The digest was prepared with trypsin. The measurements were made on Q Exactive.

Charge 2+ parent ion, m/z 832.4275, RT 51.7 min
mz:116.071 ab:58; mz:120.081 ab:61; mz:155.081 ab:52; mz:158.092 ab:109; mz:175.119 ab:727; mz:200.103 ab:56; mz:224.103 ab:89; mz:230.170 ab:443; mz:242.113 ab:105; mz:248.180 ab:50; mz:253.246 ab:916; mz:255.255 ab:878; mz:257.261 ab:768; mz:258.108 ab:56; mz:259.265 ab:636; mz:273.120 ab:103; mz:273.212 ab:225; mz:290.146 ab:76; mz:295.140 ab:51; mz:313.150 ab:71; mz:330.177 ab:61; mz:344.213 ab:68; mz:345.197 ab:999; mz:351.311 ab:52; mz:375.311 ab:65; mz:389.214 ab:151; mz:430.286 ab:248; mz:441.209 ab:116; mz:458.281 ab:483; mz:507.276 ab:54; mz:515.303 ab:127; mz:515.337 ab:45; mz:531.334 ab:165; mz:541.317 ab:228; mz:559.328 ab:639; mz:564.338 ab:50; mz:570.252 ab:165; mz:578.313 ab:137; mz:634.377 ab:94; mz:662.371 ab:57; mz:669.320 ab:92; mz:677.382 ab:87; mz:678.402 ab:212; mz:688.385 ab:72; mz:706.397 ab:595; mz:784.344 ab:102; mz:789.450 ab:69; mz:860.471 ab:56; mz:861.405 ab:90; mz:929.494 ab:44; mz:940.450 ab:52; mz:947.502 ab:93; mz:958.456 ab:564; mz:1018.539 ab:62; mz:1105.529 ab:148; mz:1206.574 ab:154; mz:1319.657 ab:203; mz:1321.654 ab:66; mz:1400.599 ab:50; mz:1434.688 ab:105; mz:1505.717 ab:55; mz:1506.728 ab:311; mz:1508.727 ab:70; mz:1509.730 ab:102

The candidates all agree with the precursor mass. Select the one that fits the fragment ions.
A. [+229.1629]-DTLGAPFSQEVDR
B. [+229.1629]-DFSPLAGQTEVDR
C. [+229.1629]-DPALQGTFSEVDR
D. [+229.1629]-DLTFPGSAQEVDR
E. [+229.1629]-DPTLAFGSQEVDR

(D)
The counts of b and y ions that match are 8 for A, 7 for B, 5 for C, 15 for D and 6 for E.

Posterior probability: 99%
Explained peaks: 120.081 [imm(F)], 155.081 [PG internal], 158.092 [y1-NH3], 175.119 [y1], 200.103 [AQ internal], 224.103 [PGS-H2O internal], 230.170 [whole tag], 242.113 [PGS internal], 258.108 [QE internal], 273.120 [y2-NH3], 290.146 [y2], 313.150 [PGSA internal], 345.197 [b1], 389.214 [y3], 430.286 [a2], 441.209 [PGSAQ internal], 458.281 [b2], 531.334 [a3], 541.317 [b3-H2O], 559.328 [b3], 570.252 [PGSAQE internal], 678.402 [a4], 688.385 [b4-H2O], 706.397 [b4], 860.471 [b6], 861.405 [y8], 929.494 [b7-H2O], 940.450 [y9-H2O], 947.502 [b7], 958.456 [y9], 1018.539 [b8], 1105.529 [y10], 1206.574 [y11], 1319.657 [y12]